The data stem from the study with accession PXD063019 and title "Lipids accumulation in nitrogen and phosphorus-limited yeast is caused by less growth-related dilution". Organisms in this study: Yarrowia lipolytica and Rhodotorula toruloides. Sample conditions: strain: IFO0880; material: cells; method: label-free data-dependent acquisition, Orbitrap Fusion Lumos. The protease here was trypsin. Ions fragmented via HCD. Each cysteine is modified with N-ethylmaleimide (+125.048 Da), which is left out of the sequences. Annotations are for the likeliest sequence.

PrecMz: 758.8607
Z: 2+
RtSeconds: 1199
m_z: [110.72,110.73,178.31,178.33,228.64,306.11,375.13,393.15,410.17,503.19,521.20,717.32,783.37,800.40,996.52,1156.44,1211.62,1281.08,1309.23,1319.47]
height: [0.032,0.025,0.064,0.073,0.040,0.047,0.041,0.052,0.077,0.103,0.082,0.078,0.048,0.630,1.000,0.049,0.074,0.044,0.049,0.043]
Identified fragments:
mz,ion
996.52,y10+
800.40,y8+
503.19,b5-H2O+
521.20,b5+
717.32,b7+
1211.62,y12+
393.15,b4+
783.37,y8-NH3+
306.11,b3+
375.13,b4-H2O+
Suggested sequence: ASM(ox)SQPVPGTQANGR
Estimated confidence: strong, 90%
PTMs: oxidation on M3
Molecular formula: C60H101N21O23S
Monoisotopic mass: 1515.7100 Da
Intensity explained: 81%
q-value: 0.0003